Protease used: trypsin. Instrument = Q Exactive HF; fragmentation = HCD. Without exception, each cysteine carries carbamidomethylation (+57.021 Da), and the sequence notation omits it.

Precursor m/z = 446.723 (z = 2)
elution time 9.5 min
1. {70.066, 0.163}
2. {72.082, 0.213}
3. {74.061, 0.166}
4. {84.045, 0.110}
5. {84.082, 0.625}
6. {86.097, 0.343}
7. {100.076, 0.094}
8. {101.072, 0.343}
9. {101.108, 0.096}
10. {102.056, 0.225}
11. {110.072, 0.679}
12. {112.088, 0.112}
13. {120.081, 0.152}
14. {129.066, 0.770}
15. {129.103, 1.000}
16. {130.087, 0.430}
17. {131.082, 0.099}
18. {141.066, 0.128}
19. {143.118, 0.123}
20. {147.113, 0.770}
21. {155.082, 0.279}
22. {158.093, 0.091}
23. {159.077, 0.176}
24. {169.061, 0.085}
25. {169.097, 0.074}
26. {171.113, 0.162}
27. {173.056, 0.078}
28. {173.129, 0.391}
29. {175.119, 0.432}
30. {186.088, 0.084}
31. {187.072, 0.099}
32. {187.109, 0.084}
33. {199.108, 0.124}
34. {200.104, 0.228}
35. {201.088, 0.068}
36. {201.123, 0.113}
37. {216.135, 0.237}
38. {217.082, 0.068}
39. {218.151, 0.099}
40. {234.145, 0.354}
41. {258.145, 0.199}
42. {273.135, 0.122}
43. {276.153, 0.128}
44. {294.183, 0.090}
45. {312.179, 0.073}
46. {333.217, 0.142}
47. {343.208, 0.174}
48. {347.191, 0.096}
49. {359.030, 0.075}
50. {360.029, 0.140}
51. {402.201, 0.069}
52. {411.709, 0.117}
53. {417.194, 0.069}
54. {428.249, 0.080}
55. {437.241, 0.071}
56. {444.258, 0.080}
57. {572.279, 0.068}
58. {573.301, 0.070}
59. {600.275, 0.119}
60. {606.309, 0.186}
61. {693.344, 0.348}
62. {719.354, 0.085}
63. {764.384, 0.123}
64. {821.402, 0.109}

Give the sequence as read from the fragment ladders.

The precursor is at m/z 446.723, its charge is 2+, and its neutral mass is 891.431 Da.

With water plus a proton (19.018) as the starting point, the y ladder from the C-terminus reads:
y1 147.113: +128.095 = K
y2 234.145: +87.032 = S
y3 333.217: +99.072 = V
y 606.309: +273.092 = perhaps S + W (order unknown)
y 693.344: +87.035 = S
y 764.384: +71.040 = A
y 821.402: +57.018 = G
From: last y ion; to: whole peptide (MH+); difference: 71.04 = A

The b series is read from the N-terminus and starts from a proton (1.007):
b 129.066: +128.059 = perhaps Q, or A + G (order unknown)
b 200.104: +71.038 = A

Together the steps give AGAS(273.092 Da)VSK, with each open stretch written as its mass.

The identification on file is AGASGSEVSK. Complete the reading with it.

Gap 273.092 -> GSE (273.096)
The whole peptide comes to 891.430 Da, against 891.431 measured.

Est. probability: 0.99
Interpreted peaks: imm(V) = 72.082; imm(E-18) = 84.045; imm(K-17) = 84.082; a2 = 101.072; imm(K) = 101.108; imm(E) = 102.056; b2 = 129.066; y1-18 = 129.103; y1-17 = 130.087; y1 = 147.113; b3 = 200.104; y2-18 = 216.135; y2 = 234.145; y3 = 333.217; y9-18^2+ = 402.201; y6 = 606.309; y7 = 693.344; y8 = 764.384; y9 = 821.402